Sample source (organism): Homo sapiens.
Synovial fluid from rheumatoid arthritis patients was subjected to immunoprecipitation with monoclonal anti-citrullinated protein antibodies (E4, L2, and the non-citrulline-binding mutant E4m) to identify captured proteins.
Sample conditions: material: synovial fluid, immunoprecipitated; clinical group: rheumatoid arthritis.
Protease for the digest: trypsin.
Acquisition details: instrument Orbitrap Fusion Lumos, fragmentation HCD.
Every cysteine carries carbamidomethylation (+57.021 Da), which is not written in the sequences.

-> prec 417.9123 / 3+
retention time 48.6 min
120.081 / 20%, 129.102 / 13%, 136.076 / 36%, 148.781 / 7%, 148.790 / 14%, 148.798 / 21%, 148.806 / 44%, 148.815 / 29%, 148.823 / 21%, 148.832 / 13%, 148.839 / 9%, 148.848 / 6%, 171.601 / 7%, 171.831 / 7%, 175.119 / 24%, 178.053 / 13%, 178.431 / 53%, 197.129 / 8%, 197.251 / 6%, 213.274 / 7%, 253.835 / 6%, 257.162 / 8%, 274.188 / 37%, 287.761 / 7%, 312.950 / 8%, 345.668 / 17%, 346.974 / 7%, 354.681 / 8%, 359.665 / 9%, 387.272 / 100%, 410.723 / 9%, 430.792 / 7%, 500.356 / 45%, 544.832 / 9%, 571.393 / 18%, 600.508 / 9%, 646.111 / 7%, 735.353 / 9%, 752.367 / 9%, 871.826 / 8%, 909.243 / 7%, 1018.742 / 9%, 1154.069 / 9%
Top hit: YKFQNALLVR, 0.99
Elemental formula: C59H94N16O14
Calculated monoisotopic mass: 1250.7135 Da
Source protein: Albumin (ALB, P02768)
Location: 425-434
Taxon: Homo sapiens
Observed mass: 1250.715 Da
Specificity: one end was not made by the enzyme
Order not shown by the fragments: K2-N5
Ion assignments:
mz,ion
387.272,y3
500.356,y4
274.188,y2
136.076,immonium Y
175.119,y1
120.081,immonium F
571.393,y5
735.353,b6-NH3
544.832,y9^2+
752.367,b6
257.162,y2-NH3